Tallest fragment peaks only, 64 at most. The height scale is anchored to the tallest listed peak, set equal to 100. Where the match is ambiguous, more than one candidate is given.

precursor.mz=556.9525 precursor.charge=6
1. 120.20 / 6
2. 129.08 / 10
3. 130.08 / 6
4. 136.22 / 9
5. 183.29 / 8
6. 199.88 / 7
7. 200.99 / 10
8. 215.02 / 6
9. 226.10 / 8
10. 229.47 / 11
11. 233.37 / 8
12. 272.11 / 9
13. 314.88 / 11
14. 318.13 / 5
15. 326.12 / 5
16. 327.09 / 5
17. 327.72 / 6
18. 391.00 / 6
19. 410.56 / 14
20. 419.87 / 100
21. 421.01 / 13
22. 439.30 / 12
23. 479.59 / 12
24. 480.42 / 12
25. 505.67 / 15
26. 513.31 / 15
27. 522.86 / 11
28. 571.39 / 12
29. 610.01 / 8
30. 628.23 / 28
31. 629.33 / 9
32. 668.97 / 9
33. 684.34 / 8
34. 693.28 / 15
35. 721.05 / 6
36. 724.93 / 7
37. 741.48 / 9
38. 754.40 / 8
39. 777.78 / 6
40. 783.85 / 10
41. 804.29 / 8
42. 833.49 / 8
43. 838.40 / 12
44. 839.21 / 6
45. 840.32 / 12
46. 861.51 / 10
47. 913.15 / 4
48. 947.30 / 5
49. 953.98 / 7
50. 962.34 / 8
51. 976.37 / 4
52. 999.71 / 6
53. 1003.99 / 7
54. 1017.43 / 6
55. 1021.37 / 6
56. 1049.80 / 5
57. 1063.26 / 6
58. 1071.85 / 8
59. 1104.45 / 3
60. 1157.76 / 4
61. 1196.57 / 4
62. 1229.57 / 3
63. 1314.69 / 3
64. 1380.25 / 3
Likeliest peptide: SDTEHNNNNIEEEVRTLFVSGLPIDIKPR
Reliability: 90%
Mods: none | Molecular formula: C143H230N42O50 | Intensity explained: 40% | Order taken from the database: S1-N6, N7-V14, R15-F18, V19-L22, P28-R29
Matched peaks:
1. 120.20 / 6 = imm F
2. 129.08 / 10 = n/a
3. 130.08 / 6 = n/a
4. 136.22 / 9 = n/a
5. 183.29 / 8 = n/a
6. 199.88 / 7 = n/a
7. 200.99 / 10 = y3^2
8. 215.02 / 6 = n/a
9. 226.10 / 8 = n/a
10. 229.47 / 11 = n/a
11. 233.37 / 8 = n/a
12. 272.11 / 9 = y2
13. 314.88 / 11 = y5^2
14. 318.13 / 5 = n/a
15. 326.12 / 5 = n/a
16. 327.09 / 5 = n/a
17. 327.72 / 6 = n/a
18. 391.00 / 6 = n/a
19. 410.56 / 14 = n/a
20. 419.87 / 100 = y7^2
21. 421.01 / 13 = n/a
22. 439.30 / 12 = n/a
23. 479.59 / 12 = n/a
24. 480.42 / 12 = n/a
25. 505.67 / 15 = n/a
26. 513.31 / 15 = y4
27. 522.86 / 11 = n/a
28. 571.39 / 12 = y15^3
29. 610.01 / 8 = n/a
30. 628.23 / 28 = y5
31. 629.33 / 9 = y5+i
32. 668.97 / 9 = n/a
33. 684.34 / 8 = b6
34. 693.28 / 15 = n/a
35. 721.05 / 6 = n/a
36. 724.93 / 7 = n/a
37. 741.48 / 9 = y6
38. 754.40 / 8 = n/a
39. 777.78 / 6 = n/a
40. 783.85 / 10 = n/a
41. 804.29 / 8 = b14-H2O^2
42. 833.49 / 8 = n/a
43. 838.40 / 12 = y7
44. 839.21 / 6 = y7+i
45. 840.32 / 12 = n/a
46. 861.51 / 10 = n/a
47. 913.15 / 4 = n/a
48. 947.30 / 5 = n/a
49. 953.98 / 7 = n/a
50. 962.34 / 8 = n/a
51. 976.37 / 4 = n/a
52. 999.71 / 6 = n/a
53. 1003.99 / 7 = n/a
54. 1017.43 / 6 = n/a
55. 1021.37 / 6 = n/a
56. 1049.80 / 5 = n/a
57. 1063.26 / 6 = n/a
58. 1071.85 / 8 = b18^2
59. 1104.45 / 3 = n/a
60. 1157.76 / 4 = n/a
61. 1196.57 / 4 = n/a
62. 1229.57 / 3 = n/a
63. 1314.69 / 3 = n/a
64. 1380.25 / 3 = n/a

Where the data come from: The sample was sourced from Xenopus laevis. Experimental condition: material: egg extract; extract: biotinylated H3.3 N-terminal tail peptide pull-down, streptavidin beads. Protease for the digest: trypsin. Instrument = Orbitrap Fusion; fragmentation = HCD. MS2 resolution: low (0.5 m/z tolerance).